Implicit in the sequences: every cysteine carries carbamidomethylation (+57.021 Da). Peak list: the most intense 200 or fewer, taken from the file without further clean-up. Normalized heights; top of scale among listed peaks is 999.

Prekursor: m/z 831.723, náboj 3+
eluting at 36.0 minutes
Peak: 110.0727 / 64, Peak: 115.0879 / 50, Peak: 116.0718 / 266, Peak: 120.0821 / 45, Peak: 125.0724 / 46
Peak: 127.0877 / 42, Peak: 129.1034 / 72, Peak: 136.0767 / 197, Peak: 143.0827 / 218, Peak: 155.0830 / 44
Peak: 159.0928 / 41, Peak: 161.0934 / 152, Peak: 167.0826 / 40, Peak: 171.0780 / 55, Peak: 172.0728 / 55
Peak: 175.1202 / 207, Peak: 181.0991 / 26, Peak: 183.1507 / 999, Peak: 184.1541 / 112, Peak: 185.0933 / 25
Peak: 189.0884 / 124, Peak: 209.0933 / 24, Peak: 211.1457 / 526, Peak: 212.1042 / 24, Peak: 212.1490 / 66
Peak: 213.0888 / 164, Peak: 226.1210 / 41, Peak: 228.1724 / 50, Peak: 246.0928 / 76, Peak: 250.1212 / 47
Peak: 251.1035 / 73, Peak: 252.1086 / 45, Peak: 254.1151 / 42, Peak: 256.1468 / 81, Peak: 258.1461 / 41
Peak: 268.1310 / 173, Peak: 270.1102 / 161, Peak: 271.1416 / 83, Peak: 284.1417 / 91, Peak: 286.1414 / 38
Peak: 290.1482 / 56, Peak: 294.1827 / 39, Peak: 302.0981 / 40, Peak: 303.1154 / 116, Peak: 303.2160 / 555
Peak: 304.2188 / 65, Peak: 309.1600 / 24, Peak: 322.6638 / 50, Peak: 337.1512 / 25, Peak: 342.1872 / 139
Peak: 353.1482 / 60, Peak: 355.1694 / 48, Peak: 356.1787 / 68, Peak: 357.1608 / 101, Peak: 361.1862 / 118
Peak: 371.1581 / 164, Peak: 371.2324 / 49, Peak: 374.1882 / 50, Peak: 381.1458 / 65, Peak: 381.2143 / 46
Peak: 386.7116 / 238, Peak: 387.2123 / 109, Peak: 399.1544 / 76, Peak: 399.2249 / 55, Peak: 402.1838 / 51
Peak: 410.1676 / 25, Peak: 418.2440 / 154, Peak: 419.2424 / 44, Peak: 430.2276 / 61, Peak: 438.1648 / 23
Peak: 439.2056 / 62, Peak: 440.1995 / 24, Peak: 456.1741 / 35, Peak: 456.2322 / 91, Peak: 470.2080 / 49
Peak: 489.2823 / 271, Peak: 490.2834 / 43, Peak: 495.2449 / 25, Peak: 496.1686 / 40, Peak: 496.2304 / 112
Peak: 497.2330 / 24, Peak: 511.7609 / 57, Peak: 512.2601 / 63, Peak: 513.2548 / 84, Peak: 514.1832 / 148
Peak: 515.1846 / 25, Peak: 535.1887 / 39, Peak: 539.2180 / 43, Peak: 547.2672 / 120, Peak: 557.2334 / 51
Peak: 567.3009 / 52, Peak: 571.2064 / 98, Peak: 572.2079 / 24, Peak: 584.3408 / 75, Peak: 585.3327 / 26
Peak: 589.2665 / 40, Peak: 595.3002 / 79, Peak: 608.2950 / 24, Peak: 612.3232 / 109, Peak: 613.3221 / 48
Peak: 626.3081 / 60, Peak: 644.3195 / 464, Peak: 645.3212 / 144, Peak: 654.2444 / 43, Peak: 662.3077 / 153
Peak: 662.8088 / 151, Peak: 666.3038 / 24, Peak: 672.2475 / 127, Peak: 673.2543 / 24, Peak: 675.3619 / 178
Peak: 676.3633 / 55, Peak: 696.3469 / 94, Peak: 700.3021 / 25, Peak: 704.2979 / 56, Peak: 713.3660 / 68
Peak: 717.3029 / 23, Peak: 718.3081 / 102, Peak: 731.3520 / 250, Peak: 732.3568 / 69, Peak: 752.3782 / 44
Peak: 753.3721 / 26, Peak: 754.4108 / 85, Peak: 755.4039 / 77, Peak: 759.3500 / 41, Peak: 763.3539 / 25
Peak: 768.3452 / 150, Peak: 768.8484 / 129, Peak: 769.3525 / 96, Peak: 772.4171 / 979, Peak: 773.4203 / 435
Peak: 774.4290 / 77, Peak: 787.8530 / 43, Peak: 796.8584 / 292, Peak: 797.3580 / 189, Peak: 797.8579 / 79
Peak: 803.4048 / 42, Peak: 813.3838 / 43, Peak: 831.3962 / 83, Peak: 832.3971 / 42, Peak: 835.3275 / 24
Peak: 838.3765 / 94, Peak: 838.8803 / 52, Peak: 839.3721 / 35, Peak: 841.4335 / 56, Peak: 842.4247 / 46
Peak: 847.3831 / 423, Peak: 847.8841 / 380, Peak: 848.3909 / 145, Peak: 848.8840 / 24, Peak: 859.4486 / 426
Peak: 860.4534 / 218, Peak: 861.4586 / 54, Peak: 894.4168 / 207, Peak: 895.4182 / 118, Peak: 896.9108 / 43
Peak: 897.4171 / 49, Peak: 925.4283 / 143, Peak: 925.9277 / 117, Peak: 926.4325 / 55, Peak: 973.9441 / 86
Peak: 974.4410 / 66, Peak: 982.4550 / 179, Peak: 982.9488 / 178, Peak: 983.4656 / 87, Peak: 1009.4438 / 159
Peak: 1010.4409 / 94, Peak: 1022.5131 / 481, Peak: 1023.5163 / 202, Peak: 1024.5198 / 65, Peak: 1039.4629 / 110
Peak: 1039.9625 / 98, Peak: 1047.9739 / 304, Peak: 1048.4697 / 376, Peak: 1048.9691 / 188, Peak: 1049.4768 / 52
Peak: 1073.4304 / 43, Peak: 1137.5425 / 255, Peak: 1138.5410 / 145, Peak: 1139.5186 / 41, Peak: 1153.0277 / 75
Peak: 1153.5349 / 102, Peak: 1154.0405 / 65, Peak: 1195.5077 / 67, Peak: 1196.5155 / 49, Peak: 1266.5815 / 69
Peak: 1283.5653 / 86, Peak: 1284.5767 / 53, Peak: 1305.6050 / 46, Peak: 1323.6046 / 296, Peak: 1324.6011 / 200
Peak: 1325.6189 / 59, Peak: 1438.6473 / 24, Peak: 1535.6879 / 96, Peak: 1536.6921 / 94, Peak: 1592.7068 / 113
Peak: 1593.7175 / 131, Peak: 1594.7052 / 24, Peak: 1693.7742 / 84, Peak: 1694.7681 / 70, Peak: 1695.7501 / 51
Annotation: 303.2160 -> y2 +RK, 418.2440 -> y3 +D, 489.2823 -> y4 +A, 675.3619 -> y5 +W, 772.4171 -> y6 +P, 386.7116 -> y6++, 859.4486 -> y7 +S, 430.2276 -> y7++, 1022.5131 -> y8 +Y, 511.7609 -> y8++, 1137.5425 -> y9 +D, 1266.5815 -> y10 +E, 1323.6046 -> y11 +G, 662.3077 -> y11++, 1535.6879 -> y13 +PD, 768.3452 -> y13++, 1592.7068 -> y14 +G, 796.8584 -> y14++, 847.3831 -> y15++ +T, 896.9108 -> y16++ +V, 925.4283 -> y17++ +G, 982.4550 -> y18++ +N, 1047.9739 -> y19++ +M, 189.0884 -> b2 +ST, 286.1414 -> b3 +P, 399.2249 -> b4 +I, 129.1034 -> y1-H2O, 754.4108 -> y6-H2O, 841.4335 -> y7-H2O, 842.4247 -> y7-NH3, 1305.6050 -> y11-H2O, 787.8530 -> y14-H2O++, 838.3765 -> y15-H2O++, 973.9441 -> y18-NH3++, 1039.4629 -> y19-NH3++, 171.0780 -> b2-H2O, 268.1310 -> b3-H2O, 381.2143 -> b4-H2O, 512.2601 -> b5-H2O, 161.0934 -> a2, 258.1461 -> a3, 371.2324 -> a4, 127.0877 -> int GP-CO, 155.0830 -> int GP, 167.0826 -> int SP-H2O, 172.0728 -> int NG, 183.1507 -> int PI-CO, 185.0933 -> int SP, 211.1457 -> int PI, 213.0888 -> int PD, 246.0928 -> int MN, 251.1035 -> int YS, 256.1468 -> int PW-CO, 270.1102 -> int GPD, 271.1416 -> int NGV, 284.1417 -> int PW, 302.0981 -> int DGE, 303.1154 -> int MNG, 342.1872 -> int PIM, 371.1581 -> int TGPD, 399.1544 -> int PDGE, 402.1838 -> int MNGV, 456.2322 -> int PIMN, 470.2080 -> int PWAD, 513.2548 -> int PIMNG, 514.1832 -> int PDGED, 612.3232 -> int PIMNGV, 626.3081 -> int PWADR, 136.0767 -> imm Y, 159.0928 -> imm W, 184.1541 -> int PI-CO isotope, 212.1490 -> int PI isotope, 304.2188 -> y2 isotope, 387.2123 -> y6++ isotope, 490.2834 -> y4 isotope, 515.1846 -> int PDGED isotope, 613.3221 -> int PIMNGV isotope, 662.8088 -> y11++ isotope, 676.3633 -> y5 isotope, 768.8484 -> y13++ isotope, 769.3525 -> y13++ 2nd isotope, 773.4203 -> y6 isotope, 774.4290 -> y6 2nd isotope, 797.3580 -> y14++ isotope, 797.8579 -> y14++ 2nd isotope, 838.8803 -> y15-H2O++ isotope, 847.8841 -> y15++ isotope, 848.3909 -> y15++ 2nd isotope, 860.4534 -> y7 isotope, 861.4586 -> y7 2nd isotope, 897.4171 -> y16++ isotope, 925.9277 -> y17++ isotope, 926.4325 -> y17++ 2nd isotope, 974.4410 -> y18-NH3++ isotope, 982.9488 -> y18++ isotope, 1023.5163 -> y8 isotope, 1024.5198 -> y8 2nd isotope, 1039.9625 -> y19-NH3++ isotope, 1048.4697 -> y19++ isotope, 1048.9691 -> y19++ 2nd isotope, 1049.4768 -> y19++ 3rd isotope, 1138.5410 -> y9 isotope, 1324.6011 -> y11 isotope, 1536.6921 -> y13 isotope, 1593.7175 -> y14 isotope
Assignment: STPIMNGVTGPDGEDYSPWADRK (almost certain)
Modifications: none; Monoisotopic mass: 2492.1278 Da; Matched intensity: 71%; Cleavages seen: 19 of 22; Source protein: BAR/IMD domain-containing adapter protein 2 (BAIAP2, Q9UQB8); Measured neutral mass: 2492.147 Da; Order not shown by the fragments: S1-T2, P11-D12, R22-K23

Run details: Species sampled: Homo sapiens. Fragmentation method: HCD.